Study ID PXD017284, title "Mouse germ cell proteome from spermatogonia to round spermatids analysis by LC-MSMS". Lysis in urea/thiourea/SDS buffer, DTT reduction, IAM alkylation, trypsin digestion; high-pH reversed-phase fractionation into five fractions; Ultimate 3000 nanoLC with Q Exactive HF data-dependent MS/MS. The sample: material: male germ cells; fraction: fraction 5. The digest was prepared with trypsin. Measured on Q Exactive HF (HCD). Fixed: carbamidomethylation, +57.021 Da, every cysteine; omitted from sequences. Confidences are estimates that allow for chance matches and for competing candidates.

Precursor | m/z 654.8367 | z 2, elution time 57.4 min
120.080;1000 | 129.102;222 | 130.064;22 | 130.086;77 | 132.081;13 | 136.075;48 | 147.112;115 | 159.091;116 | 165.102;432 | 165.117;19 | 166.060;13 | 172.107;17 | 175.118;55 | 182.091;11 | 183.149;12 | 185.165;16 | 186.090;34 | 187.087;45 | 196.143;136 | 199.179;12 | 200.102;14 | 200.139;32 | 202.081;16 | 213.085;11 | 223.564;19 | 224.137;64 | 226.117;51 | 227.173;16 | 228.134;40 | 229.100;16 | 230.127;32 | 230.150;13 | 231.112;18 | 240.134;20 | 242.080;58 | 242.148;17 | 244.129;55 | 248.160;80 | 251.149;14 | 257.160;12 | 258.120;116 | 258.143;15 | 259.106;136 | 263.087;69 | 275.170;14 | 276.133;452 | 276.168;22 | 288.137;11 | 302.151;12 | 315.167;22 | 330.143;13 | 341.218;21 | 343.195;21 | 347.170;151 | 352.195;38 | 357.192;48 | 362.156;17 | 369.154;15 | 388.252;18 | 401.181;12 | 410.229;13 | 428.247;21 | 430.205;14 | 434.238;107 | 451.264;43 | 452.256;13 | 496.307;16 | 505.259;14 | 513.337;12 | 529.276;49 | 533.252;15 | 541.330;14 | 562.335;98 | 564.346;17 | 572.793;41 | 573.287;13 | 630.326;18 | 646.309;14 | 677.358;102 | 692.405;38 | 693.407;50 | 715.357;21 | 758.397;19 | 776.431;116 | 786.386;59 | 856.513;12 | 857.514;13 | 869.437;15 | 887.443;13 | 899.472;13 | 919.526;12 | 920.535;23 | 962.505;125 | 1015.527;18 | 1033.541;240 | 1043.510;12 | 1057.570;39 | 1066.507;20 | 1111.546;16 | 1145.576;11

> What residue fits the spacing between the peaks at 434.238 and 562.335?
Difference 128.097, in line with lysine (K) (residue mass 128.095).

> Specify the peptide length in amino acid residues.
A total of 10 residues.

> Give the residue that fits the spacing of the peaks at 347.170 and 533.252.
They sit 186.082 apart, and that matches tryptophan (W) (residue mass 186.079).

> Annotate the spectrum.
y(1) 147.112; y(2) 248.160; y(3) 434.238; y(4) 562.335; y(5) 677.358; y(6) 776.431; y(7) 962.505; y(8) 1033.541; b(2) 276.133; b(3) 347.170; b(4) 533.252; y(1)-H2O 129.102; y(1)-NH3 130.086; y(2)-H2O 230.150; y(8)-H2O 1015.527; b(2)-H2O 258.120; b(2)-NH3 259.106; b(3)-NH3 330.143; b(8)-H2O 1043.510; int QA-CO 172.107; int QA 200.102; int DK 244.129; int VDK 343.195; int AWV 357.192; int WVD 401.181; int DKW 430.205; int WVDK 529.276; imm(F) 120.080; imm(W) 159.091

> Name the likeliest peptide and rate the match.
FQAWVDKWTK - 99%

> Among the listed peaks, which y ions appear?
y1, y2, y3, y4, y5, y6, y7 and y8.